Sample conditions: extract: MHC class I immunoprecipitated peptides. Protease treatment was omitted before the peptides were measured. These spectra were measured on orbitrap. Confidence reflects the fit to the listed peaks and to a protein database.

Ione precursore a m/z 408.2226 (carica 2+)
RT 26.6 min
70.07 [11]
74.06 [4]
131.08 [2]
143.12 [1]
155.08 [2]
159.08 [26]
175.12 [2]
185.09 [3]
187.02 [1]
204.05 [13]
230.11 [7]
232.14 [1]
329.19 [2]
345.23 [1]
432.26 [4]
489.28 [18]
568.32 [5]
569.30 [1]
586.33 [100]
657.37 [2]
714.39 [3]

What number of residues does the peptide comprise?
It has 9 residues.

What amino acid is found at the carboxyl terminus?
The residue is arginine (R).

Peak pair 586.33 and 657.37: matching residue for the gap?
Subtraction gives 71.04, which matches the residue mass of alanine (A) (71.04).

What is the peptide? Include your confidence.
TGAPGSLGR
Estimated confidence: confident

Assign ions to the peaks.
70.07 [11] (immonium P)
74.06 [4] (a1)
131.08 [2] (a2)
143.12 [1] (unassigned)
155.08 [2] (internal-PG)
159.08 [26] (b2)
175.12 [2] (y1)
185.09 [3] (unassigned)
187.02 [1] (unassigned)
204.05 [13] (unassigned)
230.11 [7] (b3)
232.14 [1] (y2)
329.19 [2] (y7 2+)
345.23 [1] (y3)
432.26 [4] (y4)
489.28 [18] (y5)
568.32 [5] (y6-H2O)
569.30 [1] (y6-NH3)
586.33 [100] (y6)
657.37 [2] (y7)
714.39 [3] (y8)

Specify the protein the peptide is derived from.
G protein-regulated inducer of neurite outgrowth 1 (GPRIN1, Q7Z2K8), residues 336 to 344.